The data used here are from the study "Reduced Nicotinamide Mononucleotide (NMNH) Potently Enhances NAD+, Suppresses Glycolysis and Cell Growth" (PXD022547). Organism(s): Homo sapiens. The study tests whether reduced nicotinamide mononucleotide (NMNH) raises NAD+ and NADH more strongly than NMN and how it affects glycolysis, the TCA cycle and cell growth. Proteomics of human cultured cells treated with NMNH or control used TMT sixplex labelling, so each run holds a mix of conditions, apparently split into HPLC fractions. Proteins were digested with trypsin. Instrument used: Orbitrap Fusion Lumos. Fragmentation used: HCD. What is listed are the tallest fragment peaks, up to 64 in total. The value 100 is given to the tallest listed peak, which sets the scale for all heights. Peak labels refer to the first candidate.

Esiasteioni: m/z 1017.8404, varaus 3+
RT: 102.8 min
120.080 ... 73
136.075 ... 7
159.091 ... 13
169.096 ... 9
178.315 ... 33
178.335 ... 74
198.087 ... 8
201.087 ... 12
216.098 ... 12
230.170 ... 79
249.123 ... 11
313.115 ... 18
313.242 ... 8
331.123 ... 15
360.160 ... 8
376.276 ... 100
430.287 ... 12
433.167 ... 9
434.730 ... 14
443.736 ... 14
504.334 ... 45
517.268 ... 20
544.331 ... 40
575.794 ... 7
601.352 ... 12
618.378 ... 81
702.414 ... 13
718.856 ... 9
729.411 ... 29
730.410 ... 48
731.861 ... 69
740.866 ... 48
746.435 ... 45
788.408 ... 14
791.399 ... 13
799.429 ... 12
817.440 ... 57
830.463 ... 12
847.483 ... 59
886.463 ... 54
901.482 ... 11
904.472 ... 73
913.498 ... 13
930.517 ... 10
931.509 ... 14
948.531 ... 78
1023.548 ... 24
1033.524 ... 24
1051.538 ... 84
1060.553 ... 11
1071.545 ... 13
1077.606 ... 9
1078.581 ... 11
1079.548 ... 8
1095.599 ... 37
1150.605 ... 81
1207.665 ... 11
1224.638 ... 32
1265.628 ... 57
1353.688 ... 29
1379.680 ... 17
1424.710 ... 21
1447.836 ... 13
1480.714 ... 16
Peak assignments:
120.08,Imm-F
159.09,Imm-W
198.09,internal-NT-H2O
201.09,internal-AE
216.10,internal-NT
230.17,intact tag
249.12,internal-TF
313.12,internal-DNT-H2O
331.12,internal-DNT
376.28,y1
430.29,b2
504.33,y2
544.33,b3
601.35,y3-NH3
618.38,y3
702.41,a4
729.41,y4-NH3
730.41,b4
746.44,y4
799.43,b5-H2O
817.44,b5
830.46,y5-NH3
847.48,y5
886.46,b6-H2O
904.47,b6
930.52,y6-H2O
931.51,y6-NH3
948.53,y6
1023.55,a7
1033.52,b7-H2O
1051.54,b7
1078.58,y7-NH3
1095.60,y7
1150.61,b8
1224.64,y8
1265.63,b9
1353.69,y9
1379.68,b10
1424.71,y10
1480.71,b11
Potential peptides:
#1 [TMT6plex]-SLNWSSFVDNTFAEEFTTQNQK[TMT6plex], probability 0.99
Modified residues: a TMT 6/10/11-plex tag on the N-terminus and a TMT 6/10/11-plex tag on K22; Calculated monoisotopic mass: 3050.5027 Da; Cleavages seen: 20 of 21; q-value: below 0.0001; Taxon: Homo sapiens; Order not shown by the fragments: S1-L2